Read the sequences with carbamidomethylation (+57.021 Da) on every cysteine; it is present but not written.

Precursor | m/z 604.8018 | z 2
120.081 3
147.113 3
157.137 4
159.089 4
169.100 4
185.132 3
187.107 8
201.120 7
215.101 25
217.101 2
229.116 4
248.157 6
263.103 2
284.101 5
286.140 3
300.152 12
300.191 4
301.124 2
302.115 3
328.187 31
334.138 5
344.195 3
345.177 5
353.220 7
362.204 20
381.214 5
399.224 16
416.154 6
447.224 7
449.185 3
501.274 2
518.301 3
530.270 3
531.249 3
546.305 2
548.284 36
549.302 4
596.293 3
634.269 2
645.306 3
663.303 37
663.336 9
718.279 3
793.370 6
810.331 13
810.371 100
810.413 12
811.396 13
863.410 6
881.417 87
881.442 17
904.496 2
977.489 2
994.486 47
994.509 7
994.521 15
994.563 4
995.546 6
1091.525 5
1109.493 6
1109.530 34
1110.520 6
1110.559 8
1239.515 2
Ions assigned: 147.113: y1 | 248.157: y2 | 362.204: y3 | 548.284: y4 | 663.303: y5 | 810.371: y6 | 881.417: y7 | 994.509: y8 | 1109.530: y9 | 215.101: b2 | 328.187: b3 | 399.224: b4 | 344.195: y3-H2O | 345.177: y3-NH3 | 530.270: y4-H2O | 531.249: y4-NH3 | 645.306: y5-H2O | 863.410: y7-H2O | 1091.525: y9-H2O | 381.214: b4-H2O | 187.107: a2 | 300.191: a3 | 596.293: p-NH3++ | 229.116: int(DL) | 263.103: int(FD) | 302.115: int(DW) | 334.138: int(AFD) | 416.154: int(DWN) | 447.224: int(DLAF) | 449.185: int(FDW) | 120.081: immonium F | 159.089: immonium W
Shortlist: {"VDLAFDWNTK": 0.99}
Mods: none
Calculated monoisotopic mass: 1207.5873 Da
Precursor mass error: +1.4 ppm
Cleavages seen: 9 of 9
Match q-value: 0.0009
Residues the ladder does not order: none

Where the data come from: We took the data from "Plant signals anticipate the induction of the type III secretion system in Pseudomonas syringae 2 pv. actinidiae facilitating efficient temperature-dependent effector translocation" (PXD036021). Material from Pseudomonas syringae was analysed. Secretome of Pseudomonas syringae pv. actinidiae biovar 3 was compared after 24 h in hrp-inducing minimal medium with or without kiwifruit or tomato leaf extract. The study asks how plant signals and temperature affect type III secretion and protein secretion. Enzyme: trypsin. These spectra were measured on TripleTOF 5600.